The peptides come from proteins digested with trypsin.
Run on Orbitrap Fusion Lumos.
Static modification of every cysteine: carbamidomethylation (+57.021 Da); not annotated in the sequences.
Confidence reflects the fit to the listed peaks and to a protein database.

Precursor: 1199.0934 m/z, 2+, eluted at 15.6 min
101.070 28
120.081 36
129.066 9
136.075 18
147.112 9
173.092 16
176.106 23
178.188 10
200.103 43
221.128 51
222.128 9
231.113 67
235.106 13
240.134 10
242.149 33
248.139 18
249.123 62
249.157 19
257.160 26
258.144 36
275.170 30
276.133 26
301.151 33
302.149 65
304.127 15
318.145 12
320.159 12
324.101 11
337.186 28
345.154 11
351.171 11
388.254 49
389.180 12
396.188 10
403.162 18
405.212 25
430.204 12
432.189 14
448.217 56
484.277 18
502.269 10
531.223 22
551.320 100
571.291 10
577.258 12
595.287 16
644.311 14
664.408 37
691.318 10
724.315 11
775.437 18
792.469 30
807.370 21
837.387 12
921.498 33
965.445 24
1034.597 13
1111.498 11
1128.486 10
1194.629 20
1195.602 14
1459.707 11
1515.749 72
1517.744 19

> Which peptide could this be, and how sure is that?
FTAQFSSLGTYCLEQLYLQK
P(correct): 99%

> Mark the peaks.
147.112 → y1
275.170 → y2
388.254 → y3
551.320 → y4
664.408 → y5
792.469 → y6
921.498 → y7
1034.597 → y8
1194.629 → y9
1515.749 → y12
249.123 → b2
320.159 → b3
448.217 → b4
595.287 → b5
257.160 → y2-18
258.144 → y2-17
775.437 → y6-17
231.113 → b2-18
302.149 → b3-18
430.204 → b4-18
221.128 → a2
173.092 → internal TA
200.103 → internal AQ
235.106 → internal FS
242.149 → internal QL
248.139 → internal QF-28
276.133 → internal QF
301.151 → internal TAQ
324.101 → internal YC
403.162 → internal CLE
405.212 → internal QLY
484.277 → internal LEQL
531.223 → internal CLEQ
101.070 → immonium Q
120.081 → immonium F
136.075 → immonium Y